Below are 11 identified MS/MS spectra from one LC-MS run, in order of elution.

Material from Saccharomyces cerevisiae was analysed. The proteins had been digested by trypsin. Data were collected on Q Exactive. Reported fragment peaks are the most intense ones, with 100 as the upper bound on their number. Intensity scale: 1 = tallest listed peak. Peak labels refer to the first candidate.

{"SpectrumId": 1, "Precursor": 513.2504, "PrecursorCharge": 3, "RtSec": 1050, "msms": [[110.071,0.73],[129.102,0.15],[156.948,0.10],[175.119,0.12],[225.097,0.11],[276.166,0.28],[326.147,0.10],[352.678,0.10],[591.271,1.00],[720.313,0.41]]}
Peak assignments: 175.12 [y1+] | 276.17 [y2+] | 591.27 [y5+] | 720.31 [y6+] | 326.15 [b3+] | 225.10 [int. SH] | 110.07 [immonium H]
Ranking: {"TSHHLNKEGEETR": "90%"}

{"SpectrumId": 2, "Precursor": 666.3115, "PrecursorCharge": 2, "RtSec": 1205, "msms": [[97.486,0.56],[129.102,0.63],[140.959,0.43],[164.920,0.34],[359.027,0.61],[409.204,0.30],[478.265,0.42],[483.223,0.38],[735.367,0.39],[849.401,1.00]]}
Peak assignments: 478.27 [y4+] | 735.37 [y6+] | 849.40 [y7+] | 483.22 [b4+]
Ranking: {"[-17.0265]-QNKENQETTTR": "90%"}

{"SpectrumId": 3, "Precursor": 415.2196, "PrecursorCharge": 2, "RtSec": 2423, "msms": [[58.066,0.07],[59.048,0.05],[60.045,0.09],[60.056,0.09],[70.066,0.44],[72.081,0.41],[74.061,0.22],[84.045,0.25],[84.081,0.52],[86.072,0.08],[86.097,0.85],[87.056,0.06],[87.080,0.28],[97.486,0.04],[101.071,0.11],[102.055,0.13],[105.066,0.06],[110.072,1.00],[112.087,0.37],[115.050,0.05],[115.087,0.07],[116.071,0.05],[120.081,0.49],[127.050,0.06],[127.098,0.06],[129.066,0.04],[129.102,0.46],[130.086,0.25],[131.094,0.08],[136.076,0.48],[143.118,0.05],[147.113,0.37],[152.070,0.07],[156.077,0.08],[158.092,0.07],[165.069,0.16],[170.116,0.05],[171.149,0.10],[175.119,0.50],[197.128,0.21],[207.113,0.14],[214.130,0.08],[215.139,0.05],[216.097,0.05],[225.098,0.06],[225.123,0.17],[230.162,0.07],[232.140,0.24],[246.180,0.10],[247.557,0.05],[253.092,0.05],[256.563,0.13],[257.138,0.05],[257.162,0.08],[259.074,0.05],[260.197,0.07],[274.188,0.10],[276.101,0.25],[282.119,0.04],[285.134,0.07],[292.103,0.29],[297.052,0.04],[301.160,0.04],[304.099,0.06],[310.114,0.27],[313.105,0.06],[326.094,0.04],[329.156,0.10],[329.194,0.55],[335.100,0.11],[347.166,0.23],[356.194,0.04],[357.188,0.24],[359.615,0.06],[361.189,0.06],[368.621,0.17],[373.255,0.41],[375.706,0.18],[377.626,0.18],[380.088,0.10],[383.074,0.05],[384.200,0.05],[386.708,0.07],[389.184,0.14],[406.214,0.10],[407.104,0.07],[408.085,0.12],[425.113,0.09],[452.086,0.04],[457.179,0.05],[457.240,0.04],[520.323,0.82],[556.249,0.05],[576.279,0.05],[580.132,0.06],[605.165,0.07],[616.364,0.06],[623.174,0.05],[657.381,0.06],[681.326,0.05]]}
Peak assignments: 175.12 [y1+] | 274.19 [y2+] | 373.26 [y3+] | 520.32 [y4+] | 657.38 [y5+] | 329.19 [y5++] | 386.71 [y6++] | 310.11 [b3+] | 457.18 [b4+] | 556.25 [b5+] | 158.09 [y1-NH3+] | 257.16 [y2-NH3+] | 292.10 [b3-H2O+] | 282.12 [a3+] | 406.21 [parent-H2O++] | 384.20 [int. HFV] | 72.08 [immonium V] | 110.07 [immonium H] | 112.09 [immonium R-NH3] | 120.08 [immonium F]
Ranking: {"GDHFVVR": "99%"}

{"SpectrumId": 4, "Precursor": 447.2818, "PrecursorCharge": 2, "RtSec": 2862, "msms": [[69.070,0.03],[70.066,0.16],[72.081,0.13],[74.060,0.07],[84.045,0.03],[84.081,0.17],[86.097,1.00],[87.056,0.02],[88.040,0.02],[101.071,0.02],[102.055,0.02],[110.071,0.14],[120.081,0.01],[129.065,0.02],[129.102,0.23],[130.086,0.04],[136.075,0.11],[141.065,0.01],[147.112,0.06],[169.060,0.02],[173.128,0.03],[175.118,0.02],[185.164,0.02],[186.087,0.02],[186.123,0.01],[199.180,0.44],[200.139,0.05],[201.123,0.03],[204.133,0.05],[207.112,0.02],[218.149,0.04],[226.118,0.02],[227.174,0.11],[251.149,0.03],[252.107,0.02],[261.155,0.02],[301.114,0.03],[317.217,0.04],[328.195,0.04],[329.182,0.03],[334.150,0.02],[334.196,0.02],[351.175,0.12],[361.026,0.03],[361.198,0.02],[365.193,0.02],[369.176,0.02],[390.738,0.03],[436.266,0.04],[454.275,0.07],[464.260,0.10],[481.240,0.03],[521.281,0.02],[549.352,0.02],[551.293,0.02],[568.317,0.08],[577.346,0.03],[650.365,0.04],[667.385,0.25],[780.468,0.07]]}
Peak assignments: 147.11 [y1+] | 204.13 [y2+] | 317.22 [y3+] | 454.28 [y4+] | 568.32 [y5+] | 667.39 [y6+] | 334.20 [y6++] | 780.47 [y7+] | 390.74 [y7++] | 227.17 [b2+] | 577.35 [b5+] | 129.10 [y1-H2O+] | 130.09 [y1-NH3+] | 186.12 [y2-H2O+] | 436.27 [y4-H2O+] | 551.29 [y5-NH3+] | 650.37 [y6-NH3+] | 199.18 [a2+] | 549.35 [a5+] | 251.15 [int. HL] | 252.11 [int. NH] | 351.18 [int. VNH] | 365.19 [int. NHL] | 464.26 [int. IVNH] | 72.08 [immonium V] | 84.08 [immonium K-NH3] | 86.10 [immonium L/I] | 87.06 [immonium N] | 110.07 [immonium H]
Ranking: {"IIVNHLGK": "99%"}

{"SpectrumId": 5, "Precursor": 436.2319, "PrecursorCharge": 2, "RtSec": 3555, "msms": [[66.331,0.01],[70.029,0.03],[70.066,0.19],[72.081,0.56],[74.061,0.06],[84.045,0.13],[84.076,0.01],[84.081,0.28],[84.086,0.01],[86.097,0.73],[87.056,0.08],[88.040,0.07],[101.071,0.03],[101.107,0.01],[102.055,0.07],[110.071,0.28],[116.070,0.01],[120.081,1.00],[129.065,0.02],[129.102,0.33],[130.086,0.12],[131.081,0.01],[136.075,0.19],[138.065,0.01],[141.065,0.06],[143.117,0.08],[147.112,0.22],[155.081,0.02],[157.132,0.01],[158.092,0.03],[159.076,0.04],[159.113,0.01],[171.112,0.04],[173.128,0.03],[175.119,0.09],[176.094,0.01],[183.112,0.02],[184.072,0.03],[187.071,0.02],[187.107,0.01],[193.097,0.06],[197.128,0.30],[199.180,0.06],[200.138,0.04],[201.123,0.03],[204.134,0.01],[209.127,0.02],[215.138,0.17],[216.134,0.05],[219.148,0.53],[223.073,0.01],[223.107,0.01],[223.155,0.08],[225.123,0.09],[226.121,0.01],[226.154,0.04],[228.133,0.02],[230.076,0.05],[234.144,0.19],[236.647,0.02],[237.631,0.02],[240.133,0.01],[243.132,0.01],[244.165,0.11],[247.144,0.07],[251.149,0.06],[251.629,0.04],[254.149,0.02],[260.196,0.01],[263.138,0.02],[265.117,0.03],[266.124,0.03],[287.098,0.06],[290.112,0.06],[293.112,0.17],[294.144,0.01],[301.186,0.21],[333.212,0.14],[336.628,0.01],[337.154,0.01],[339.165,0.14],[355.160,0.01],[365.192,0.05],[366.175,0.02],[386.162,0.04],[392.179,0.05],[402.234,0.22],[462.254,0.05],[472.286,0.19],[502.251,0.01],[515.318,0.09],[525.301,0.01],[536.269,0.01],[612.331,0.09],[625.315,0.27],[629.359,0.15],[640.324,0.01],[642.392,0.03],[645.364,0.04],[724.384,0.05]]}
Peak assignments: 147.11 [y1+] | 234.14 [y2+] | 333.21 [y3+] | 462.25 [y4+] | 625.32 [y5+] | 724.38 [y6+] | 247.14 [b2+] | 129.10 [y1-H2O+] | 130.09 [y1-NH3+] | 216.13 [y2-H2O+] | 219.15 [a2+] | 392.18 [int. VYE] | 72.08 [immonium V] | 84.05 [immonium E-H2O] | 84.08 [immonium K-NH3] | 101.11 [immonium K] | 102.06 [immonium E] | 120.08 [immonium F] | 136.08 [immonium Y]
Ranking: {"FVYEVSK": "99%"}
Probably co-isolated: ELNLTGPK [z=2] - 243.13 [b2+] | 244.17 [y2+] | 301.19 [y3+] | 402.23 [y4+] | 515.32 [y5+] | 629.36 [y6+]

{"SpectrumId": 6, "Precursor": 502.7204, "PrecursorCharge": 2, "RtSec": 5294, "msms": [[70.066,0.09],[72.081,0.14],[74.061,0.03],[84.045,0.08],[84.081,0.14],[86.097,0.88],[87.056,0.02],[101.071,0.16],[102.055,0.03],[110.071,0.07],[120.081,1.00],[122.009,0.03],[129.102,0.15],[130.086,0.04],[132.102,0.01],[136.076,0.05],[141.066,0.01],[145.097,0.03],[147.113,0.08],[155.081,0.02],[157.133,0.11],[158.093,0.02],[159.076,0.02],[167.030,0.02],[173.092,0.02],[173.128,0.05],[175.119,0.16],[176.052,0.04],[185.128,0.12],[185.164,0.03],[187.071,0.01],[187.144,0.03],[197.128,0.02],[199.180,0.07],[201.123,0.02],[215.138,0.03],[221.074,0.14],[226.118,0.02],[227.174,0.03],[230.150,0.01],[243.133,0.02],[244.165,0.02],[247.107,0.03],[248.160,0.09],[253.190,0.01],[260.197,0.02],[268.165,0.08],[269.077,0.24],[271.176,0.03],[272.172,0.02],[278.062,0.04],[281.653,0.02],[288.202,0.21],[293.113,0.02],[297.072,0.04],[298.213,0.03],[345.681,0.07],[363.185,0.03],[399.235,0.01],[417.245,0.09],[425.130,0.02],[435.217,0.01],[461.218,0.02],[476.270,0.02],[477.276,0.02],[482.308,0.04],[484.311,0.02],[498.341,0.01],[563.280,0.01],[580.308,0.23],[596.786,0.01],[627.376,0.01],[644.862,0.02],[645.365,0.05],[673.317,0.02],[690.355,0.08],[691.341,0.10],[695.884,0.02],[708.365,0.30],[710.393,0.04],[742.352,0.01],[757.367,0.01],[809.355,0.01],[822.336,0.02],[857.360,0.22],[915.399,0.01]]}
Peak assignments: 175.12 [y1+] | 288.20 [y2+] | 417.25 [y3+] | 580.31 [y4+] | 708.37 [y5+] | 857.36 [y6+] | 297.07 [b2+] | 425.13 [b3+] | 158.09 [y1-NH3+] | 271.18 [y2-NH3+] | 399.24 [y3-H2O+] | 563.28 [y4-NH3+] | 281.65 [y4-H2O++] | 690.36 [y5-H2O+] | 691.34 [y5-NH3+] | 345.68 [y5-H2O++] | 269.08 [a2+] | 215.14 [int. EI-CO] | 243.13 [int. EI] | 278.06 [int. C[+45.9877]Q] | 293.11 [int. YE] | 84.05 [immonium E-H2O] | 86.10 [immonium L/I] | 101.07 [immonium Q] | 102.06 [immonium E] | 120.08 [immonium F] | 136.08 [immonium Y]
Ranking: {"FC[+45.9877]QYEIR": "99%"}

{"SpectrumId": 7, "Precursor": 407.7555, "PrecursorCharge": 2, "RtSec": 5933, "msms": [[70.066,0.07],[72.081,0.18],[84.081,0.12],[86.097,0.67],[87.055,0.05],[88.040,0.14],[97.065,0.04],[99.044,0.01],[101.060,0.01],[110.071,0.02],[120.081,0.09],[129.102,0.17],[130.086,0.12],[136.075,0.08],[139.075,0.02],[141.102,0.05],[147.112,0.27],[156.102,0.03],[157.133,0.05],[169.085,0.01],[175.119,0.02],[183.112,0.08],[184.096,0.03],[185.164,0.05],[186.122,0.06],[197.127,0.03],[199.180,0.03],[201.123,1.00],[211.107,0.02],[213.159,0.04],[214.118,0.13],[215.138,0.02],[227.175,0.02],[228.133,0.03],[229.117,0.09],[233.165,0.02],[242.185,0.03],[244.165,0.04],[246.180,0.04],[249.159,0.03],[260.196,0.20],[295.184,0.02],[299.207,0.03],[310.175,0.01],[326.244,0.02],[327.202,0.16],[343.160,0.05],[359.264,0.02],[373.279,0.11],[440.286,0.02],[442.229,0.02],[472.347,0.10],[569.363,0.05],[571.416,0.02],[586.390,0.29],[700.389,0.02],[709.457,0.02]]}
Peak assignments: 147.11 [y1+] | 260.20 [y2+] | 373.28 [y3+] | 472.35 [y4+] | 586.39 [y5+] | 229.12 [b2+] | 343.16 [b3+] | 442.23 [b4+] | 129.10 [y1-H2O+] | 130.09 [y1-NH3+] | 242.19 [y2-H2O+] | 569.36 [y5-NH3+] | 211.11 [b2-H2O+] | 88.04 [a1+] | 201.12 [a2+] | 185.16 [int. VL-CO] | 186.12 [int. NV-CO] | 199.18 [int. LL-CO] | 213.16 [int. VL] | 214.12 [int. NV] | 227.18 [int. LL] | 228.13 [int. LN] | 326.24 [int. VLL] | 327.20 [int. LNV] | 440.29 [int. LNVL] | 72.08 [immonium V] | 84.08 [immonium K-NH3] | 86.10 [immonium L/I] | 87.06 [immonium N]
Ranking: {"DLNVLLK": "98%"}

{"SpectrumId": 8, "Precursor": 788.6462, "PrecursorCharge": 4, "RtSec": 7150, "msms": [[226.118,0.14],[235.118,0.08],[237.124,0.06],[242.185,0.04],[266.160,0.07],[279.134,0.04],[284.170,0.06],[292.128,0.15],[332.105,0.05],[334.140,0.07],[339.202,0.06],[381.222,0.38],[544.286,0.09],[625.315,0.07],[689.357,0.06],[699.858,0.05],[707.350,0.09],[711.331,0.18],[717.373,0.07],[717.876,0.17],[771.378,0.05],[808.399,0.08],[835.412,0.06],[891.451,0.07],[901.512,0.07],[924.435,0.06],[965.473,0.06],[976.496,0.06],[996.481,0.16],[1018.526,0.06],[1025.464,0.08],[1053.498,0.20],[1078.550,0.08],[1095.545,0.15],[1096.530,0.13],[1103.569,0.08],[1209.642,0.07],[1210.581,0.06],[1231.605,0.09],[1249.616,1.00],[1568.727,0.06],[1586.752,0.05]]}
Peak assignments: 284.17 [y2+] | 381.22 [y3+] | 544.29 [y4+] | 707.35 [y5+] | 808.40 [y6+] | 1053.50 [y9+] | 1249.62 [y11+] | 625.32 [y11++] | 689.36 [y12++] | 1018.53 [y18++] | 1103.57 [y20++] | 891.45 [y24+++] | 924.44 [b25+++] | 266.16 [y2-H2O+] | 1231.61 [y11-H2O+] | 334.14 [b3-H2O+] | 235.12 [int. PH] | 242.19 [int. LK] | 292.13 [int. YQ] | 332.11 [int. SED]
Ranking: {"STYQESLHGISEDLTLKPVSSATYYPHK": "90%"}

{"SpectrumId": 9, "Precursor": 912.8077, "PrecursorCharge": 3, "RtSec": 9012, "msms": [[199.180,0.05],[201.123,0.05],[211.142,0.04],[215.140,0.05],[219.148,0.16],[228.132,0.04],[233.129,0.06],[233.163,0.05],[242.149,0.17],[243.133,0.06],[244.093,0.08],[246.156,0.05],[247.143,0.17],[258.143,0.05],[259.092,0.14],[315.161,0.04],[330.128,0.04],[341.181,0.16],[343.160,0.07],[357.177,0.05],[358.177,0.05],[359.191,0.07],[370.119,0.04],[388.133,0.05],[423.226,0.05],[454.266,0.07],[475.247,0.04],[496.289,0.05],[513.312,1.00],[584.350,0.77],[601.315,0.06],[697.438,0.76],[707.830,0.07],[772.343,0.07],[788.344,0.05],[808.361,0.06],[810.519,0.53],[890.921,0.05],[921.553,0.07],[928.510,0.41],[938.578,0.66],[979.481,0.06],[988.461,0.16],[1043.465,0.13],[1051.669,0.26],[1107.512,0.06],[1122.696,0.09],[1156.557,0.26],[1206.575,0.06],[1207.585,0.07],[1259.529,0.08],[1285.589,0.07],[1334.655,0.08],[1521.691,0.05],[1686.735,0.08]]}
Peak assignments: 246.16 [y2+] | 513.31 [y5+] | 584.35 [y6+] | 697.44 [y7+] | 810.52 [y8+] | 938.58 [y9+] | 1051.67 [y10+] | 1122.70 [y11+] | 358.18 [b7++] | 1043.47 [b10+] | 1156.56 [b11+] | 1285.59 [b12+] | 707.83 [b13++] | 772.34 [b14++] | 496.29 [y5-NH3+] | 921.55 [y9-NH3+] | 890.92 [b17-H2O++] | 215.14 [int. LE-CO] | 242.15 [int. IQ] | 243.13 [int. LE] | 259.09 [int. EE] | 330.13 [int. EEA] | 388.13 [int. EEE]
Ranking: {"KNTGEANNDVLEEEAAIQLIAPGIAR": "99%"}

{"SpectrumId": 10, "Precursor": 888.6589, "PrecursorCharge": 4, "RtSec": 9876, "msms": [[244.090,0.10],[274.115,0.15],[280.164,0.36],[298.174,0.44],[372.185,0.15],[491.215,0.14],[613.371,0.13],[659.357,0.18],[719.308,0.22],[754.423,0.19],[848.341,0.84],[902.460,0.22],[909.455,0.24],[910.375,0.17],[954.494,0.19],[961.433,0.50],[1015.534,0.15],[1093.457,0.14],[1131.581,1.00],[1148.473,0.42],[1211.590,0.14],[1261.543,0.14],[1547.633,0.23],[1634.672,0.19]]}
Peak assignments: 491.22 [y4+] | 719.31 [y6+] | 848.34 [y7+] | 961.43 [y8+] | 1547.63 [y13+] | 1634.67 [y14+] | 1148.47 [b9+] | 1261.54 [b10+] | 244.09 [int. EN] | 280.16 [int. PLS-H2O] | 298.17 [int. PLS]
Ranking: {"WNLNDENFDLFVPLSISPDDQMIENNSNDR": "90%"}

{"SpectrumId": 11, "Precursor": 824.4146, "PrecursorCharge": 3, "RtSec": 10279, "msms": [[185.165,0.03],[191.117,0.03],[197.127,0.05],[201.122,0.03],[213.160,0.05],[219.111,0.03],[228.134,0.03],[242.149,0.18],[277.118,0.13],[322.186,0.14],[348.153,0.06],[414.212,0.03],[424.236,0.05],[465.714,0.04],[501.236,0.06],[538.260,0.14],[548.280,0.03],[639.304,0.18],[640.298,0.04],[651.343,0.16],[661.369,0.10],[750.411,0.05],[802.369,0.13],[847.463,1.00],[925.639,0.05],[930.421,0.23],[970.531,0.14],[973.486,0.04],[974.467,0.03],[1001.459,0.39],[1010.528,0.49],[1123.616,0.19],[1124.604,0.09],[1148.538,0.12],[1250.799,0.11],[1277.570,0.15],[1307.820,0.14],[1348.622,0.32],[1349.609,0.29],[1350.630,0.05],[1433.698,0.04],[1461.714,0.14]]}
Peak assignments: 322.19 [y2+] | 538.26 [y4+] | 651.34 [y5+] | 750.41 [y6+] | 847.46 [y7+] | 424.24 [y7++] | 1010.53 [y8+] | 1123.62 [y9+] | 639.30 [b5+] | 802.37 [b6+] | 930.42 [b7+] | 465.71 [b7++] | 1001.46 [b8+] | 501.24 [b8++] | 1148.54 [b9+] | 1277.57 [b10+] | 1348.62 [b11+] | 1461.71 [b12+] | 1433.70 [a12+] | 185.17 [int. VL-CO] | 191.12 [int. AF-CO] | 197.13 [int. PV] | 201.12 [int. LS] | 213.16 [int. VL] | 219.11 [int. AF] | 277.12 [int. FE] | 348.15 [int. AFE]
Ranking: {"[-17.0265]-QREEIYQAFEAIYPVLSEFR": "99%"}